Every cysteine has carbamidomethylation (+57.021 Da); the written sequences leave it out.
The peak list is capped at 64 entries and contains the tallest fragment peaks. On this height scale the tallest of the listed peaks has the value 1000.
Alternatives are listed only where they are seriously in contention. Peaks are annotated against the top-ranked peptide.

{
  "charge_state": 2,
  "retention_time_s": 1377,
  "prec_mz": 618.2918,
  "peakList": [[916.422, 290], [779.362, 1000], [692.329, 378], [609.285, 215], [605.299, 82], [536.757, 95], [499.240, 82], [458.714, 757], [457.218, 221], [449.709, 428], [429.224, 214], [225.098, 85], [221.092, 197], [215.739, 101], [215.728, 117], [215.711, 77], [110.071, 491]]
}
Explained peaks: 605.299 y6, 692.329 y7 +S, 779.362 y8 +S, 916.422 y9 +H, 458.714 y9 2+, 536.757 y11 2+ +GV, 221.092 b2 +YG, 457.218 b4 +VH, 449.709 y9-H2O 2+, 499.240 y10-H2O 2+, 429.224 a4, 609.285 precursor-H2O 2+, 225.098 int HS, 110.071 imm(H)
First choice: YGVHSSGNATSR [very strong, 99%]
PTMs: none
Error: -0.0 ppm
Precursor neutral mass: 1234.569 Da
Stretches of unproven order: G7-R12

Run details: Protein digestion was performed with trypsin. Analysis was carried out on Q Exactive HF.